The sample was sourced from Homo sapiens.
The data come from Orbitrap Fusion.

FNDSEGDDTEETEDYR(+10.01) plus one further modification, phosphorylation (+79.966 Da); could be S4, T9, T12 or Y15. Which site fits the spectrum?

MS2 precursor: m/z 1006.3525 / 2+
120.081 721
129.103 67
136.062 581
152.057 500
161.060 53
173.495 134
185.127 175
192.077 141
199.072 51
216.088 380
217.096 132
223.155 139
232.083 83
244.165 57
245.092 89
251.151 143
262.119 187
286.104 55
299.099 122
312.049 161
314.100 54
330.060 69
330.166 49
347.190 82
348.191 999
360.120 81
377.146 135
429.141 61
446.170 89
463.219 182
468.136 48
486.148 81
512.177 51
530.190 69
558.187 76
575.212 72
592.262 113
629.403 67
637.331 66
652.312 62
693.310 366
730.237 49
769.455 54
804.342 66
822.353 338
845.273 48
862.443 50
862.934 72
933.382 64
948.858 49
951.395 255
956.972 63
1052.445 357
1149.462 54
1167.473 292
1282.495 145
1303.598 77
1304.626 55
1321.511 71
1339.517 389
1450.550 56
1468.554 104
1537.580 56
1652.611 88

So it is S4: FNDS(+79.97)EGDDTEETEDYR(+10.01). The observation of y8 at 1052.445, y9 at 1167.473 and y11 at 1339.517 is consistent with S4 and inconsistent with T9. On the basis of y5 at 693.310, y8 at 1052.445 and y11 at 1339.517, the site that fits is S4, not T12. ion(s): y2 at 348.191, y5 at 693.310 and y11 at 1339.517 | fits: S4 | does not fit: Y15.

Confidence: 99%
Peak assignments:
y2 348.191
F immonium 120.081
y11 1339.517
y5 693.310
y8 1052.445
y6 822.353
y9 1167.473
y7 951.395
b2 262.119
y3 463.219
y1 185.127
y10 1282.495
b3 377.146
y4 592.262
y12 1468.554
b2-NH3 245.092
b4-H3PO4 446.170
y14-H3PO4 1652.611
b3-NH3 360.120
b5-H3PO4 575.212
y11-H2O 1321.511
y6-H2O 804.342
y7-H2O 933.382
y12-H2O 1450.550
y13-H3PO4 1537.580
y9-H2O 1149.462